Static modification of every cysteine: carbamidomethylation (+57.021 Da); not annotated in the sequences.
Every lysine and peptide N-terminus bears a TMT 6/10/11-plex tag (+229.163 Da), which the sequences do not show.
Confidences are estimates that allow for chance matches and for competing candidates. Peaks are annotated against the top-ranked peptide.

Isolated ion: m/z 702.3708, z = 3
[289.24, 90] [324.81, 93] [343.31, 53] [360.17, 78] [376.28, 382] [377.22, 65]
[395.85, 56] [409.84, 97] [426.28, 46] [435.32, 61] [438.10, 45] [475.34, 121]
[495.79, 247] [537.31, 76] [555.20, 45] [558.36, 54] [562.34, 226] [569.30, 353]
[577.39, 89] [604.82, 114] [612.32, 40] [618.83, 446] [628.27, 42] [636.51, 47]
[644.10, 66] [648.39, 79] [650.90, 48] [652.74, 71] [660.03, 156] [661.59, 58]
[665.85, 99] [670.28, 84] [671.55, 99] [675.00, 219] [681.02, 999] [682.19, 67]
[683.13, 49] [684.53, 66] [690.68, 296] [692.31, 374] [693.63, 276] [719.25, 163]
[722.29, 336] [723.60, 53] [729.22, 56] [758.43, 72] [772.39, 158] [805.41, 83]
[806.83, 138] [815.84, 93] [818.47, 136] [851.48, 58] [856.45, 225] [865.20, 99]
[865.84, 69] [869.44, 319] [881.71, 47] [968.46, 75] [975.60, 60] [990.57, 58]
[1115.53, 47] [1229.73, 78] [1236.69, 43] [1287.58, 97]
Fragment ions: 376.28 [y_1 +K]; 475.34 [y_2 +V]; 562.34 [y_3 +S]; 722.29 [y_4 +C]; 869.44 [y_5 +M(ox)]; 435.32 [y_5^2]; 968.46 [y_6 +V]; 1115.53 [y_7 +M(ox)]; 558.36 [y_7^2]; 1287.58 [y_9 +GD]; 693.63 [y_10^2 +V]; 343.31 [b_1 +L]; 577.39 [b_3 +PH]; 289.24 [b_3^2]; 648.39 [b_4 +A]; 324.81 [b_4^2]; 360.17 [b_5^2 +A]; 818.47 [b_6 +V]; 409.84 [b_6^2]; 990.57 [b_8 +GD]; 495.79 [b_8^2]; 569.30 [b_9^2 +M(ox)]; 1236.69 [b_10 +V]; 618.83 [b_10^2]; 692.31 [b_11^2 +M(ox)]; 772.39 [b_12^2 +C]; 815.84 [b_13^2 +S]; 851.48 [y_5-H2O]; 806.83 [b_13-H2O^2]; 856.45 [b_14-H2O^2]; 377.22 [y_1 iso1]
Sequence: LPHAAVGDM(ox)VM(ox)CSVK
Est. probability: 99%
Lower-ranked matches: none found
Modifications: oxidation on M9 and oxidation on M11
Matched intensity: 58%
Backbone bonds with an ion: 12 of 14
Protein: 60S ribosomal protein L23 (PAPYR_3987, A0ABQ8UN69)
Protein positions: 434-448
Observed mass: 2104.091 Da
Order not shown by the fragments: P2-H3, G7-D8

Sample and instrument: Source species: Paratrimastix pyriformis. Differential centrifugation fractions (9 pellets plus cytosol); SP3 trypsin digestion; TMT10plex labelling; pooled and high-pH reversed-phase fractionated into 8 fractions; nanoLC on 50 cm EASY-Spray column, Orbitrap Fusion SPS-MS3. Protein cleavage by trypsin. Instrument: Orbitrap Fusion; fragmentation: CID. Fragment tolerance: 0.5 m/z.